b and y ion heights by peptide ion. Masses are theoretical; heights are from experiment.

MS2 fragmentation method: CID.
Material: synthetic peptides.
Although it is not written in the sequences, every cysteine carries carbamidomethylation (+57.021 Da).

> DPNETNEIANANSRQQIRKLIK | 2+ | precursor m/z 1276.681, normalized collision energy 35
877.031 2 y15++
1049.098 4 y18++
1113.619 1 y19++
1147.086 1 b20++
1170.641 5 y20++
1203.628 6 b21++
1219.167 100 y21++

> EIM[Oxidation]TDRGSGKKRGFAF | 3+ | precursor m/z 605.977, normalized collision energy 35
363.208 5 y6++
427.256 5 y7++
441.213 5 y4
455.767 9 y8++
499.283 5 y9++
527.793 18 y10++
546.261 5 b10++
597.314 23 y5
663.357 9 y12++
713.881 41 y13++
725.409 18 y6
787.399 100 y14++
790.404 23 b14++
825.923 45 b15++

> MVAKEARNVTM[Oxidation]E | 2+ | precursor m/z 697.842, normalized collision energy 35
231.116 13 b2
295.096 13 y2
302.153 9 b3
396.144 22 y3
430.248 9 b4
500.274 9 b9++
547.269 26 y9++
550.798 22 b10++
559.291 26 b5
582.788 100 y10++
609.255 9 y5
624.315 83 b11++
630.328 9 b6
632.322 13 y11++
765.356 17 y6
786.429 13 b7
836.393 61 y7
900.472 9 b8
965.436 83 y8
999.540 61 b9
1093.531 17 y9
1100.588 30 b10
1164.568 26 y10

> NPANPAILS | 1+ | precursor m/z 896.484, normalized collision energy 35
283.140 3 b3
397.183 12 b4
500.308 24 y5
565.273 10 b6
614.351 13 y6
678.357 74 b7
685.388 1 y7
782.441 11 y8
791.441 100 b8

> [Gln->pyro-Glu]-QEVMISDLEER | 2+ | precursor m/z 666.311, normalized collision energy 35
304.162 6 y2
340.150 11 b3
374.677 2 y6++
433.204 10 y3
471.191 30 b4
496.740 3 y8++
546.288 13 y4
584.275 63 b5
610.795 4 y10++
661.315 3 y5
671.307 1 b6
748.347 100 y6
786.334 4 b7
861.431 26 y7
899.418 9 b8
992.472 6 y8
1028.460 6 b9
1157.503 4 b10

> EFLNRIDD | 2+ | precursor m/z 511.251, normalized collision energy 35
249.072 100 y2
277.118 14 b2
362.156 18 y3
373.196 36 y6++
390.202 5 b3
444.732 59 b7++
446.730 9 y7++
518.257 27 y4
632.300 86 y5
660.346 14 b5
745.384 36 y6
773.430 27 b6
888.457 5 b7

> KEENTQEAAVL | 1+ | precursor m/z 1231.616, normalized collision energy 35
602.278 2 b5
730.337 4 b6
731.393 1 y7
859.379 11 b7
930.416 13 b8
1001.453 34 b9
1100.522 100 b10

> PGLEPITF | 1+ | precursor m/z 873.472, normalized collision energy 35
267.134 13 y2
268.166 8 b3
380.218 2 y3
397.208 84 b4
477.271 100 y4
494.261 10 b5
606.313 6 y5
607.345 49 b6
708.393 66 b7
719.397 1 y6
776.419 2 y7

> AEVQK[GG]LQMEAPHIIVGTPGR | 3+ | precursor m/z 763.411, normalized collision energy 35
244.135 2 y5++
293.669 3 y6++
300.155 7 b3
329.193 11 y3
392.222 3 b6++
406.753 2 y8++
428.214 7 b4
430.241 10 y4
456.251 5 b7++
475.283 39 y9++
487.262 30 y5
521.771 3 b8++
523.809 52 y10++
559.327 59 y11++
586.331 44 y6
621.811 8 b10++
623.849 33 y12++
670.352 23 b5
689.369 61 y13++
699.415 74 y7
738.867 28 b12++
753.398 18 y14++
783.436 18 b6
795.409 13 b13++
809.940 100 y15++
812.499 26 y8
851.951 13 b14++
901.485 31 b15++
911.495 18 b7
929.996 13 b16++
931.009 79 y16++
949.558 8 y9
980.520 8 b17++
995.039 28 y17++
1029.046 7 b18++
1042.535 15 b8
1044.573 21 y18++
1046.611 18 y10
1057.557 5 b19++
1117.648 5 y11
1171.578 21 b9
1242.615 16 b10
1246.690 3 y12

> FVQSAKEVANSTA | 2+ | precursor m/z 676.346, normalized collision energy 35
247.144 1 b2
278.135 3 y3
331.187 2 b6++
375.203 7 b3
392.178 10 y4
410.214 2 y8++
445.243 6 b8++
445.733 2 y9++
462.235 4 b4
463.215 13 y5
533.272 8 b5
537.783 13 b10++
553.278 16 y11++
562.283 9 y6
581.299 19 b11++
602.812 7 y12++
631.822 100 b12++
661.367 9 b6
691.326 1 y7
790.409 8 b7
819.421 11 y8
889.478 31 b8
890.458 20 y9
960.515 33 b9
977.490 9 y10
1074.558 15 b10
1105.548 3 y11
1161.590 8 b11

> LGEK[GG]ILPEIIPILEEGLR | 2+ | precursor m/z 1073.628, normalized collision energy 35
474.267 2 y4
542.293 10 b4
603.310 2 y5
610.866 2 b10++
655.377 22 b5
716.394 3 y6
768.461 53 b6
865.514 2 b7
926.531 38 y8
994.557 4 b8
1017.086 4 y17++
1039.615 11 y9
1107.641 7 b9
1152.699 5 y10
1220.725 20 b10
1281.741 2 y11
1378.794 100 y12
1430.862 1 b12
1491.878 26 y13
1543.946 1 b13
1604.962 7 y14